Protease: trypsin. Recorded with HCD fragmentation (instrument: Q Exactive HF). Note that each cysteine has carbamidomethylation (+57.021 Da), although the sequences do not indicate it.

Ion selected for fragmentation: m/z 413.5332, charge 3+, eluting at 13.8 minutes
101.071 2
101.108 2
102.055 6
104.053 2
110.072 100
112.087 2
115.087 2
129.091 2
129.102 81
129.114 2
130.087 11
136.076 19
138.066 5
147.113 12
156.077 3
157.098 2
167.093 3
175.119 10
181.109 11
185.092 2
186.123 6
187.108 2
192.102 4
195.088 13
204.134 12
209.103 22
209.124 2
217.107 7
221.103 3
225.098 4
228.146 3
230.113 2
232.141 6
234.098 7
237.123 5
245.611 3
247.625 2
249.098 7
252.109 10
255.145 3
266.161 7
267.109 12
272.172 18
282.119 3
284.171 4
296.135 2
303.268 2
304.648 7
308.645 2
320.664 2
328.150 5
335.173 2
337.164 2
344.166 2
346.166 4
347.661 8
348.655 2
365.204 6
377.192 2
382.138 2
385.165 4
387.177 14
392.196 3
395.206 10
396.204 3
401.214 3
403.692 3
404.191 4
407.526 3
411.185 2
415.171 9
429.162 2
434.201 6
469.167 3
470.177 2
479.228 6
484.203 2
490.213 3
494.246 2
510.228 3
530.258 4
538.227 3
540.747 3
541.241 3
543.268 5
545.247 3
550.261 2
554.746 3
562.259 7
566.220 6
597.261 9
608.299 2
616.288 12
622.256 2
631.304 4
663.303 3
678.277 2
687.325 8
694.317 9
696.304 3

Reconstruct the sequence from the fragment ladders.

The neutral mass calculated from the precursor m/z 413.5332 and charge 3+ is 1237.578 Da.

y series, read from the C-terminus, starting from water plus a proton (19.018):
y1 175.119: +156.101 = R
y2 272.172: +97.053 = P
y3 401.214: +129.042 = E
y4 530.258: +129.044 = E
y5 631.304: +101.046 = T
Last y ion to MH+: 607.28 = an unassigned stretch

The b-ion series, read from the N-terminus, with a start of 1.007 (one proton):
b2 228.146: +227.139 = a gap (could be A + R, or L/I + N, or Q + V, in either order)
b3 365.204: +137.058 = H
b4 494.246: +129.042 = E

Given the precursor mass, the b ion at 494.246 and the y ion at 631.304 break bonds that are 114.04 apart: N

Together the steps give (227.139 Da)HENTEEPR, with each open stretch written as its mass.

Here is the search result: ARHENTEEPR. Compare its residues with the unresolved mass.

The gap of 227.139 is AR, calculated 227.138.
Total: 1237.580 Da calculated, 1237.578 Da from the precursor.

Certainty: very strong
Matched peaks:
immonium H 110.072
y2 272.172
y1 175.119
b5++ 304.648
immonium E 102.055
b3 365.204
y4 530.258
b6-H2O++ 346.166
y5 631.304
y2-NH3 255.145
b2 228.146
precursor-H2O+++ 407.526
y3 401.214
b4 494.246
b4++ 247.625
immonium R 129.114
b5-NH3++ 296.135
immonium R-NH3 112.087